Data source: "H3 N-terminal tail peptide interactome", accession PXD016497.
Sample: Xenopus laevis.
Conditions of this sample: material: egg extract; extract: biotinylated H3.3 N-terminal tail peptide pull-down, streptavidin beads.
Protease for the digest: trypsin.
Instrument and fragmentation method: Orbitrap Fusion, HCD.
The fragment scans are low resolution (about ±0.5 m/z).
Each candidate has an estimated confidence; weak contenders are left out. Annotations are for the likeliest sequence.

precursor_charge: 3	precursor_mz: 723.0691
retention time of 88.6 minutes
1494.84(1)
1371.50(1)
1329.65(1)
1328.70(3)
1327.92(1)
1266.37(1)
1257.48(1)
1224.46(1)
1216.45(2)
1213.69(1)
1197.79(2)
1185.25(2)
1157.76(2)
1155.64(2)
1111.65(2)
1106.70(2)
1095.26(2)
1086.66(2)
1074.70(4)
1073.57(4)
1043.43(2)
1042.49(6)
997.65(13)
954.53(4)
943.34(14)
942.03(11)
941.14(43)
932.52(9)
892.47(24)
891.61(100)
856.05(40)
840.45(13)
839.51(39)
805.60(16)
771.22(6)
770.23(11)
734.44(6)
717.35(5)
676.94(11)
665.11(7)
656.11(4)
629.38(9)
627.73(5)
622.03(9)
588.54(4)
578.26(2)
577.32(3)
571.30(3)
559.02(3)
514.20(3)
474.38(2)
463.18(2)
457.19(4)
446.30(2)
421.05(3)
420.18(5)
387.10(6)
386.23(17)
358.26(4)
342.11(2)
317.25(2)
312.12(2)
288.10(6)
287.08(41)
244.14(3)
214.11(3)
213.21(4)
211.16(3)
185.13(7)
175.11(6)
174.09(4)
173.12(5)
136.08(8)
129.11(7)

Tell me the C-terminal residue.
Arginine, i.e. R.

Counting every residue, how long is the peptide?
19 residues in total.

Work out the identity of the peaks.
175.11 -> y(1) +R, 629.38 -> y(5), 839.51 -> y(7) +PI, 420.18 -> y(7)++, 954.53 -> y(8) +D, 676.94 -> y(11)++ +RNK, 734.44 -> y(12)++ +D, 805.60 -> y(14)++ +AA, 856.05 -> y(15)++ +T, 891.61 -> y(16)++ +A, 941.14 -> y(17)++ +V, 997.65 -> y(18)++ +L, 174.09 -> b(1) +[+42.0106]-M, 287.08 -> b(2) +L, 386.23 -> b(3) +V, 457.19 -> b(4) +A, 1213.69 -> b(11), 1328.70 -> b(12) +D, 358.26 -> a(3), 770.23 -> y(13)++ or b(14)++, 387.10 -> b(3) 13C, 840.45 -> y(7) 13C, 1329.65 -> b(12) 13C

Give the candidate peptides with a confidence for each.
[+42.0106]-MLVATAADRNKDPILEVLR
Assignment confidence: 99%

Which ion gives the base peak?
You are looking at y(16)++ at m/z 891.61, which corresponds to the last 16 residues (ATAADRNKDPILEVLR), charge 2+.

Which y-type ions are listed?
y1, y5, y7, y8, y11, y12, y14, y15, y16, y17 and y18.